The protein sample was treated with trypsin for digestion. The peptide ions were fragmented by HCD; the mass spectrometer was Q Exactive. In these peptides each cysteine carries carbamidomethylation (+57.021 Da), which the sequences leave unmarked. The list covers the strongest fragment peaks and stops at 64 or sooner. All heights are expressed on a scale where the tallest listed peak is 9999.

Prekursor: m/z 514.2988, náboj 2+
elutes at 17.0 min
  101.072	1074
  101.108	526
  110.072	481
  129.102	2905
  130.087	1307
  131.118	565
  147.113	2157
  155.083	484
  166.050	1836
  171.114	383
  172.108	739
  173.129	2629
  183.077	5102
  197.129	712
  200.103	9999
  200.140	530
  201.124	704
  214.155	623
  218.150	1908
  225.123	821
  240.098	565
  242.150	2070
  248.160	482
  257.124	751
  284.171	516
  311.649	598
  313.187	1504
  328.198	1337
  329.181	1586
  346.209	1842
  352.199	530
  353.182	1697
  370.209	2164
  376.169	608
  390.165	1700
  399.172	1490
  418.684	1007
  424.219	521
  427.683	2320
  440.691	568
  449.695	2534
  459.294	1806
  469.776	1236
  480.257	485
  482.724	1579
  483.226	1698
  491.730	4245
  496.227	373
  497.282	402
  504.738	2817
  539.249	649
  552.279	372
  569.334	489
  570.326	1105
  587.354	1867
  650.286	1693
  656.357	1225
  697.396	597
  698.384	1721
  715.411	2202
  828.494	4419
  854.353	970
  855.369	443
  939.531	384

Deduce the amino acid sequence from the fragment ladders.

The precursor sits at m/z 514.2988 with charge 2+, so the neutral mass is 1026.583 Da.

For the y series, read from the C-terminus and start from water plus a proton (19.018):
y1 147.113: +128.095 = K
y2 218.150: +71.037 = A
y3 346.209: +128.059 = Q
y4 459.294: +113.085 = L/I
y5 587.354: +128.060 = Q
y6 715.411: +128.057 = Q
y7 828.494: +113.083 = L/I
Difference between MH+ and the last y ion: 199.10 = a mass that would fit A + Q

b series from the N-terminal end, starting value H+ (1.007):
b2 200.103: +199.096 = a mass that would fit A + Q
b3 313.187: +113.084 = L/I

That gives <gap 199.096>LQQLQAK; these steps do not settle the rest. Read L as L or I.

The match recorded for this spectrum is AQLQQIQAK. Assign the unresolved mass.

199.096 Da is AQ, whose residues add up to 199.096.
The whole peptide comes to 1026.582 Da, against 1026.583 measured.

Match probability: 99%
Explained peaks: 101.072 imm. Q; 101.108 imm. K; 129.102 y(1)-H2O; 130.087 y(1)-NH3; 147.113 y(1); 172.108 a(2); 183.077 b(2)-NH3; 200.103 b(2); 200.140 y(2)-H2O; 201.124 y(2)-NH3; 214.155 internal QL-CO; 218.150 y(2); 242.150 internal QL; 257.124 internal QQ; 313.187 b(3); 328.198 y(3)-H2O; 329.181 y(3)-NH3; 346.209 y(3); 370.209 internal QLQ; 424.219 b(4)-NH3; 459.294 y(4); 552.279 b(5)-NH3; 570.326 y(5)-NH3; 587.354 y(5); 698.384 y(6)-NH3; 715.411 y(6); 828.494 y(7); 939.531 y(8)-NH3